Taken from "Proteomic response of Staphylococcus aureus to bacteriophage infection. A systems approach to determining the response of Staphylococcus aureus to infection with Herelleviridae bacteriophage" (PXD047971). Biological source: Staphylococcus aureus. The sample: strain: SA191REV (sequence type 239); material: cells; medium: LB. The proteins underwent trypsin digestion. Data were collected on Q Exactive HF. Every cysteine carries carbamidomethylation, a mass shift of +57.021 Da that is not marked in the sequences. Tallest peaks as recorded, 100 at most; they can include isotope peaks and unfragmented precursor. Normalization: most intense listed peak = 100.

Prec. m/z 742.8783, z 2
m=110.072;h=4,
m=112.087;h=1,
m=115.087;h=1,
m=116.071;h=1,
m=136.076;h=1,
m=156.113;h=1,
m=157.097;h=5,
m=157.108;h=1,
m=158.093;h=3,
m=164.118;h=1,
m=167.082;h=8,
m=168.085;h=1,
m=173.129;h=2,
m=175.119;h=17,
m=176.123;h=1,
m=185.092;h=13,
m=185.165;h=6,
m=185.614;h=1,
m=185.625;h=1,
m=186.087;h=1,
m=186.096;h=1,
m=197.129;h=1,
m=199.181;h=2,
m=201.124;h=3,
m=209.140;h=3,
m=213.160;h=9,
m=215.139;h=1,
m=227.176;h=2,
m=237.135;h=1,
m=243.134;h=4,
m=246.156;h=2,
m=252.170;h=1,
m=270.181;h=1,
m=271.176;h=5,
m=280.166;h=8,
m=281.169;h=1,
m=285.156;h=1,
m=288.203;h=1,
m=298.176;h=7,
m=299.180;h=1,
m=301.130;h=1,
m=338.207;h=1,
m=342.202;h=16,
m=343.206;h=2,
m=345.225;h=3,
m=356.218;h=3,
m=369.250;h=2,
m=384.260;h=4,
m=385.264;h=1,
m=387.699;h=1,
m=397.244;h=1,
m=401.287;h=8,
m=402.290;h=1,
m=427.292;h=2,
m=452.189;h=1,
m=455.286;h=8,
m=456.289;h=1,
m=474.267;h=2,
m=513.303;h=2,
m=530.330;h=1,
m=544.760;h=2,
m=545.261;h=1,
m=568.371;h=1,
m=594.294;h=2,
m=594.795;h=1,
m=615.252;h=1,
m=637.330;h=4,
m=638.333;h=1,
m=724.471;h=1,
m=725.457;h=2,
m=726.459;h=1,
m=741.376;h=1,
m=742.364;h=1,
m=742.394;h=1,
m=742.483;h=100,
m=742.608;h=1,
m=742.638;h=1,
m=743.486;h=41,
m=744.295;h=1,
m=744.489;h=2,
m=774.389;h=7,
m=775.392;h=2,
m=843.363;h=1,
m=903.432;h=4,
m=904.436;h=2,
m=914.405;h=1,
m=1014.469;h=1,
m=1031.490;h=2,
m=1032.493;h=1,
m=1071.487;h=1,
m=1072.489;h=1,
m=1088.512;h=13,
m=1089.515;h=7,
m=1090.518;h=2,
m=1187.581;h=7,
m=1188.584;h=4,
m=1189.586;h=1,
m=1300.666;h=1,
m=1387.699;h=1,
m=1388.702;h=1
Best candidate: PSIVGQEHYEVAR
Match confidence: 99%
Could also be: n/a
Mods: none
Molecular formula: C65H101N19O21
Theoretical neutral mass: 1483.7419 Da
Precursor mass error: +0.1 ppm
Backbone bonds with an ion: 12 of 12
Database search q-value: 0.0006
Protein's organism: Staphylococcus aureus
Observed mass: 1483.742 Da
Labelled peaks:
y1: 175.119
y2: 246.156
y3: 345.225
y4: 474.267
y5: 637.330
y6: 774.389
y6++: 387.699
y7: 903.432
y8: 1031.490
y9: 1088.512
y9++: 544.760
y10: 1187.581
y10++: 594.294
y11: 1300.666
y12: 1387.699
b2: 185.092
b3: 298.176
b4: 397.244
y1-H2O: 157.108
y1-NH3: 158.093
y8-NH3: 1014.469
y9-NH3: 1071.487
b2-H2O: 167.082
b3-H2O: 280.166
a2: 157.097
a3: 270.181
a4: 369.250
int(SI-CO): 173.129
int(IV-CO): 185.165
int(GQ): 186.087
int(SI): 201.124
int(IV): 213.160
int(VGQ): 285.156
int(HY): 301.130
int(GQEH): 452.189
immonium H: 110.072
immonium R-NH3: 112.087
immonium Y: 136.076
b2-H2O M+1: 168.085
y1 M+1: 176.123
b3-H2O M+1: 281.169
b3 M+1: 299.180
y9++ M+1: 545.261
y10++ M+1: 594.795
y5 M+1: 638.333
y6 M+1: 775.392
y7 M+1: 904.436
y8 M+1: 1032.493
y9-NH3 M+1: 1072.489
y9 M+1: 1089.515
y9 M+2: 1090.518
y10 M+1: 1188.584
y10 M+2: 1189.586
y12 M+1: 1388.702